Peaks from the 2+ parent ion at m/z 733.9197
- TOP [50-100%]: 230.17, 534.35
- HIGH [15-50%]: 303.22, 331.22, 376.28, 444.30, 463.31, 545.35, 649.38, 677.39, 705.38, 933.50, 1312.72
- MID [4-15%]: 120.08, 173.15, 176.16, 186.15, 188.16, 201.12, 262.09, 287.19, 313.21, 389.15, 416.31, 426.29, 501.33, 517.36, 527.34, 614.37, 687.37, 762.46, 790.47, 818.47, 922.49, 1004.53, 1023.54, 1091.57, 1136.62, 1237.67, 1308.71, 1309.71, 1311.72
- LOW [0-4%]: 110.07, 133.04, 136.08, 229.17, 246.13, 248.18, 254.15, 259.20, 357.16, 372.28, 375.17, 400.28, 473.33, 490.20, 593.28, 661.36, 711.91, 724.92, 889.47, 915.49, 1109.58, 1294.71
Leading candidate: (tmt)-TLTC(cam)IN(deam)ASK(tmt) - confident, 99%
Modifications: a TMT 6/10/11-plex tag on the N-terminus, carbamidomethylation on C4, deamidation on N6 and a TMT 6/10/11-plex tag on K9 | Backbone bonds with an ion: 8 of 8 | Protein match: Seizure 6-like protein (Sez6l, Q6P1D5) | Protein's organism: Mus musculus | Stretches of unproven order: none
Fragment matches:
- 133.04: imm(C(cam))
- 230.17: whole tag
- 262.09: int TC(cam)
- 303.22: a(1)
- 331.22: b(1)
- 357.16: int LTC(cam)-H2O
- 375.17: int LTC(cam)
- 376.28: y(1)
- 389.15: int C(cam)IN(deam)
- 416.31: a(2)
- 426.29: b(2)-H2O
- 444.30: b(2)
- 463.31: y(2)
- 490.20: int TC(cam)IN(deam)
- 517.36: a(3)
- 527.34: b(3)-H2O
- 534.35: y(3)
- 545.35: b(3)
- 649.38: y(4)
- 677.39: a(4)
- 687.37: b(4)-H2O
- 705.38: b(4)
- 724.92: prec-H2O++
- 762.46: y(5)
- 790.47: a(5)
- 818.47: b(5)
- 915.49: b(6)-H2O
- 922.49: y(6)
- 933.50: b(6)
- 1004.53: b(7)
- 1023.54: y(7)
- 1091.57: b(8)
- 1136.62: y(8)

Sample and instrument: Origin (species): Mus musculus.